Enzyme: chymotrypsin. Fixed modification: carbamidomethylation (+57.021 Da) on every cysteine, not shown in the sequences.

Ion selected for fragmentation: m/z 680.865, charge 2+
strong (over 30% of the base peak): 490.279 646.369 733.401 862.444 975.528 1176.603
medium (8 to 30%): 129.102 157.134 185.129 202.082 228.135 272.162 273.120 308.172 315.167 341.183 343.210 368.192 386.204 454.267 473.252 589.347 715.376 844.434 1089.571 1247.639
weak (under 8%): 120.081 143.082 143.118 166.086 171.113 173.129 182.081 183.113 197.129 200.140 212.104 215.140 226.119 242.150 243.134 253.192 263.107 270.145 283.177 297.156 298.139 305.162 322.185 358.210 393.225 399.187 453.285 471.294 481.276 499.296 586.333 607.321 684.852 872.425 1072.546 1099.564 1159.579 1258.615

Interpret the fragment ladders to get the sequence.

A neutral mass of 1359.715 Da follows from the precursor at m/z 680.865 with charge 2+.

Beginning at water plus a proton (19.018), read the y ions from the C-terminus:
y1 166.086: +147.068 = F
y2 322.185: +156.099 = R
y3 393.225: +71.040 = A
y4 490.279: +97.054 = P
y5 589.347: +99.068 = V
y6 646.369: +57.022 = G
y7 733.401: +87.032 = S
y8 862.444: +129.043 = E
y9 975.528: +113.084 = L/I
y10 1089.571: +114.043 = N
y11 1176.603: +87.032 = S
y12 1247.639: +71.036 = A
Intact peptide (MH+) less the final y ion: 113.08 = L/I

Series: b; read from: N-terminus; start: a proton (1.007):
b2 185.129: +184.122 = a gap, perhaps A + L/I
b3 272.162: +87.033 = S
b4 386.204: +114.042 = N

The matched sequence, LASNLESGVPARF, has a theoretical mass of 1359.715 Da. These steps cannot tell L from I.

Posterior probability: 99%
Peak annotations:
166.086 y1
322.185 y2
393.225 y3
490.279 y4
589.347 y5
646.369 y6
733.401 y7
862.444 y8
975.528 y9
1089.571 y10
1176.603 y11
1247.639 y12
185.129 b2
272.162 b3
386.204 b4
305.162 y2-NH3
473.252 y4-NH3
844.434 y8-H2O
1072.546 y10-NH3
1159.579 y11-NH3
368.192 b4-H2O
481.276 b5-H2O
157.134 a2
358.210 a4
197.129 int. VP
200.140 int. NL-CO
202.082 int. SN
215.140 int. LE-CO
228.135 int. NL
243.134 int. LE
273.120 int. ASN
297.156 int. SNL-H2O
315.167 int. SNL
341.183 int. SGVP
120.081 immonium F